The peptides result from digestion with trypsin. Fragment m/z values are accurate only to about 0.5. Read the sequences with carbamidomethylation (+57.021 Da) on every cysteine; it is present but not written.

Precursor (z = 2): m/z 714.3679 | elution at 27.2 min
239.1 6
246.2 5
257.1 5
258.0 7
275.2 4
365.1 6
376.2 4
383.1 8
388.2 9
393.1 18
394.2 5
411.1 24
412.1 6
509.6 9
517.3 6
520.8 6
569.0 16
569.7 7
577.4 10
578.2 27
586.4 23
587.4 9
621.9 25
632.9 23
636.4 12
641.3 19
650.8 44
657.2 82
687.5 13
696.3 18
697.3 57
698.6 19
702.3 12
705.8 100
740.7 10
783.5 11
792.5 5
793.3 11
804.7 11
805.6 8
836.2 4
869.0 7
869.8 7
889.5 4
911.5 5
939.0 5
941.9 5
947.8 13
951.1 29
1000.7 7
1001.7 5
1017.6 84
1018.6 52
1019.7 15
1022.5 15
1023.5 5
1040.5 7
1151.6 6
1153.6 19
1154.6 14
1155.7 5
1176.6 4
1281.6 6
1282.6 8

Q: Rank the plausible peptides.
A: DASHPQFKEIQK
Assignment confidence: high

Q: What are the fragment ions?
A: 246.2: a3, 275.2: y2, 383.1: a4, 388.2: y3, 393.1: b4-H2O, 394.2: b4-H2O iso1, 411.1: b4, 412.1: b4 iso1, 509.6: y8^2+, 517.3: y4, 577.4: b10^2+, 578.2: y9^2+, 636.4: b6, 641.3: b11^2+, 657.2: y11^2+, 705.8: prec-H2O^2+, 783.5: b7, 792.5: y6, 911.5: b8, 1000.7: y8-NH3, 1001.7: y8-NH3 iso1, 1017.6: y8, 1018.6: y8 iso1, 1022.5: b9-H2O, 1040.5: b9, 1153.6: b10, 1281.6: b11

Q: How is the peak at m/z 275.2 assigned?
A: The ion y2 accounts for m/z 275.2: the last 2 residues (QK), charge 1+.

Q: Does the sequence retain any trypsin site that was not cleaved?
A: n = 1; after K8.

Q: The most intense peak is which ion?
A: m/z 705.8 corresponds to prec-H2O^2+, i.e. the whole peptide after loss of water.